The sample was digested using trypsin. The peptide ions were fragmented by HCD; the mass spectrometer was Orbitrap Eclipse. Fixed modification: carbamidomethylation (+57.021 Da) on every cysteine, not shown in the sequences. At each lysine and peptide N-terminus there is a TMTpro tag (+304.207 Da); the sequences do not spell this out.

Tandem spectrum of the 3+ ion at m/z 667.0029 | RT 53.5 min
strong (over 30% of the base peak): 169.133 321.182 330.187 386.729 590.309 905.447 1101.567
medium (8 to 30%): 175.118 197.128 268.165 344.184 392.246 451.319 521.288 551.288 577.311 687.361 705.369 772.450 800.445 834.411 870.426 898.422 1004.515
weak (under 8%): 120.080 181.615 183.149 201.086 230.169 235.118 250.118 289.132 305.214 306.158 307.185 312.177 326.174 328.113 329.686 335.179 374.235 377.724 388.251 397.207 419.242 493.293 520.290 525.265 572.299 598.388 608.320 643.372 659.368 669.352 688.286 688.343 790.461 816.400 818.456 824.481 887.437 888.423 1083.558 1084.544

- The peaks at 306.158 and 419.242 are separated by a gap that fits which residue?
  A gap of 113.084 fits leucine or isoleucine (L/I), residue mass 113.084.

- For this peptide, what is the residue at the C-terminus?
  It is arginine (R).

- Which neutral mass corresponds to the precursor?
  Evaluating 3 × (m/z − 1.00728) gives 1997.987 Da.

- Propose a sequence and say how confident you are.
  SES[Phospho]PIPVAEQGTLMR [99%]

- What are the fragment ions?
  175.118 y1, 306.158 y2, 419.242 y3, 520.290 y4, 577.311 y5, 705.369 y6, 834.411 y7, 905.447 y8, 1004.515 y9, 1101.567 y10, 551.288 y10²⁺, 392.246 b1, 521.288 b2, 688.286 b3, 898.422 b5, 289.132 y2-NH3, 688.343 y6-NH3, 344.184 y6-H2O²⁺, 816.400 y7-H2O, 887.437 y8-H2O, 888.423 y8-NH3, 1083.558 y10-H2O, 1084.544 y10-NH3, 590.309 b3-H3PO4, 687.361 b4-H3PO4, 800.445 b5-H3PO4, 493.293 a2, 870.426 a5, 169.133 int(PV-CO), 197.128 int(PV), 201.086 int(AE), 268.165 int(PVA), 397.207 int(PVAE), 525.265 int(PVAEQ), 305.214 cleaved tag

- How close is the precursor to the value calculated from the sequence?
  Theoretical m/z = 667.0012, thus error = +2.5 ppm.

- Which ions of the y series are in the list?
  y1, y2, y3, y4, y5, y6, y7, y8, y9 and y10.